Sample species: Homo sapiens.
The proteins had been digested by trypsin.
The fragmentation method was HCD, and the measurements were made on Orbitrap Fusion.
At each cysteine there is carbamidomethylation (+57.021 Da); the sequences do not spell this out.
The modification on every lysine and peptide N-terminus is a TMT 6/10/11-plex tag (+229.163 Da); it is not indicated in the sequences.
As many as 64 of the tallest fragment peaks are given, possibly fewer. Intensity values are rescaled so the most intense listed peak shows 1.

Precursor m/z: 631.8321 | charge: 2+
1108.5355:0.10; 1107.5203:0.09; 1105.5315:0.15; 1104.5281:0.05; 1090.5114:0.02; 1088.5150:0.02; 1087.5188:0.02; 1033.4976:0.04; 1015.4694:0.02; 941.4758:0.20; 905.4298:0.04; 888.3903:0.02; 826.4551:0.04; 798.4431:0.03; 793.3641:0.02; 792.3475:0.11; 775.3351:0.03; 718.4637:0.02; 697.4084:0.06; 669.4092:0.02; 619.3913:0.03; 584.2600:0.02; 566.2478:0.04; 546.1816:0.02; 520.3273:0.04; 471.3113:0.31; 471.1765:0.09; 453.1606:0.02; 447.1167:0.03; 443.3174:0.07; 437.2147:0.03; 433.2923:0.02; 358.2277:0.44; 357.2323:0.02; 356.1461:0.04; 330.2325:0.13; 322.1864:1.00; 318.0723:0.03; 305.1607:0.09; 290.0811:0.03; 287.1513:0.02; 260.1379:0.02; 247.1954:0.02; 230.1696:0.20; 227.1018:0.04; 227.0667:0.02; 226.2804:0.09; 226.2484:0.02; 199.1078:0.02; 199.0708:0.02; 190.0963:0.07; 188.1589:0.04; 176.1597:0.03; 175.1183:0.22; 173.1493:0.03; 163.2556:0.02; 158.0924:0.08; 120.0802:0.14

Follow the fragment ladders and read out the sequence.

The precursor is at m/z 631.8321, its charge is 2+, and its neutral mass is 1261.650 Da.

y-ion series, C-terminus onward, starting at 19.018 (water plus a proton):
y1 175.1183: +156.1005 = R
y2 322.1864: +147.0681 = F
y3 437.2147: +115.0283 = D
y4 566.2478: +129.0331 = E
y6 792.3475: +226.0997 = a gap that fits E + P (order open)
y7 905.4298: +113.0823 = L/I
Difference between MH+ and the last y ion: 357.23 = Q with the terminal +229.16

b series read N-terminus first; origin at a proton (1.007):
b1 358.2277: +357.2204 = Q with the terminal +229.16
b2 471.3113: +113.0836 = L/I
b4 697.4084: +226.0971 = a gap that fits E + P (order open)
b5 826.4551: +129.0467 = E
b6 941.4758: +115.0207 = D
Last b ion to MH+ minus water: 303.17 = a gap that fits F + R (order open)

That gives QL{226.0971}EDFR; these steps do not settle the rest. Read L as L or I.

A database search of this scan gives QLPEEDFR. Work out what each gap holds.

PE weighs 226.095, for the gap of 226.0971.
Its calculated mass is 1261.651 Da, and the precursor gives 1261.650.

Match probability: 0.99
Fragment annotation: y2 = 322.1864 | b1 = 358.2277 | b2 = 471.3113 | y1 = 175.1183 | b6 = 941.4758 | whole tag = 230.1696 | imm(F) = 120.0802 | a1 = 330.2325 | y6 = 792.3475 | y2-NH3 = 305.1607 | y1-NH3 = 158.0924 | a2 = 443.3174 | b4 = 697.4084 | y7 = 905.4298 | int(PEE) = 356.1461 | int(PE) = 227.1018 | b5 = 826.4551 | y4 = 566.2478 | y3 = 437.2147 | y6-NH3 = 775.3351 | a4 = 669.4092 | int(PE-CO) = 199.1078